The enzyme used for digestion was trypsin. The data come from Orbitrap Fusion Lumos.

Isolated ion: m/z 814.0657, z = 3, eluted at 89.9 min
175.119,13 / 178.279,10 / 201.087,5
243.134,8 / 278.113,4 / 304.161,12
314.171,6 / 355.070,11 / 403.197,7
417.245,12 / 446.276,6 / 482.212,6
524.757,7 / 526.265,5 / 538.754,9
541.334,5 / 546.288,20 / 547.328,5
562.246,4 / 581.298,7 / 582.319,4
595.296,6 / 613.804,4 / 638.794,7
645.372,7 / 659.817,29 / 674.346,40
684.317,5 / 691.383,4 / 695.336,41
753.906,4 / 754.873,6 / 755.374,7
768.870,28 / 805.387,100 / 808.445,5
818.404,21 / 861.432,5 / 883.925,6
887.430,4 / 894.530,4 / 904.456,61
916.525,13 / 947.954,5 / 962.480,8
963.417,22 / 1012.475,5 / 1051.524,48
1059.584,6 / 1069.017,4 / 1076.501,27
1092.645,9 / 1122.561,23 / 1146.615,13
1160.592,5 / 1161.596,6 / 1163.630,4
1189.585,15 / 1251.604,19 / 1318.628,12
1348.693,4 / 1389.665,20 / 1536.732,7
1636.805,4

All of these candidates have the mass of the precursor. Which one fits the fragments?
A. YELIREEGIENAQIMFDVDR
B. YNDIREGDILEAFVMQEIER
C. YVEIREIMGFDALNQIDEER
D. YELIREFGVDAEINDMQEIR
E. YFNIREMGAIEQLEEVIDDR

The peptide is YNDIREGDILEAFVMQEIER (B). The matched b and y ions number 1 for A, 30 for B, 4 for C, 3 for D and 1 for E.

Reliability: secure, 99%
Fragment ions: 175.119 is y1, 201.087 is EA internal, 243.134 is LE internal, 278.113 is b2, 304.161 is y2, 314.171 is LEA internal, 403.197 is y6^2+, 417.245 is y3, 482.212 is b8^2+, 526.265 is y8^2+, 538.754 is b9^2+, 546.288 is y4, 595.296 is b10^2+, 659.817 is b11^2+, 674.346 is y5, 695.336 is b12^2+, 768.870 is b13^2+, 805.387 is y6, 818.404 is b14^2+, 883.925 is b15^2+, 887.430 is y7-NH3, 904.456 is y7, 947.954 is b16^2+, 963.417 is b8, 1012.475 is b17^2+, 1051.524 is y8, 1069.017 is b18^2+, 1076.501 is b9, 1122.561 is y9, 1161.596 is a10, 1189.585 is b10, 1251.604 is y10, 1318.628 is b11, 1389.665 is b12, 1536.732 is b13